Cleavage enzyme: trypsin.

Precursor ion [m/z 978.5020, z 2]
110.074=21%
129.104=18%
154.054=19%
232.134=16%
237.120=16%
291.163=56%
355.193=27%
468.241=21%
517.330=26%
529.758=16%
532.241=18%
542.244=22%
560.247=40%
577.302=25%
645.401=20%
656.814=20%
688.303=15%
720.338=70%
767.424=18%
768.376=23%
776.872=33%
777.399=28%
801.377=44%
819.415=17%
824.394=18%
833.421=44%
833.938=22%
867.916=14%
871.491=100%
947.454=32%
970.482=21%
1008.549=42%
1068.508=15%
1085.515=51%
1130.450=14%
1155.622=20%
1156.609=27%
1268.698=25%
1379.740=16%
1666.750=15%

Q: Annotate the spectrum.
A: [(291.163, "y3+"), (517.330, "y5+"), (645.401, "y6+"), (871.491, "y8+"), (1008.549, "y9+"), (1155.622, "y10+"), (1268.698, "y11+"), (767.424, "y13++"), (560.247, "b5+"), (688.303, "b6+"), (801.377, "b7+"), (1085.515, "b9+"), (720.338, "b12++"), (776.872, "b13++"), (833.421, "b14++"), (129.104, "y1-H2O+"), (1379.740, "y12-NH3+"), (542.244, "b5-H2O+"), (1068.508, "b9-NH3+"), (768.376, "b13-NH3++"), (824.394, "b14-H2O++"), (867.916, "b15-H2O++"), (232.134, "a3+"), (468.241, "int PEQL"), (1156.609, "y10+ isotope")]

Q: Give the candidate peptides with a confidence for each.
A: TGTYHQLFHPEQLISGK (confidence 99%)

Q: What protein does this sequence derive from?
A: Tubulin alpha chain (LOC724291, A0A7M7MT55), residues 63 to 79.

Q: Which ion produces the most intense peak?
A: The peak at m/z 871.491 belongs to y8+, i.e. the last 8 residues (PEQLISGK), charge 1+.

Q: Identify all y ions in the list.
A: y3, y5, y6, y8, y9, y10, y11 and y13.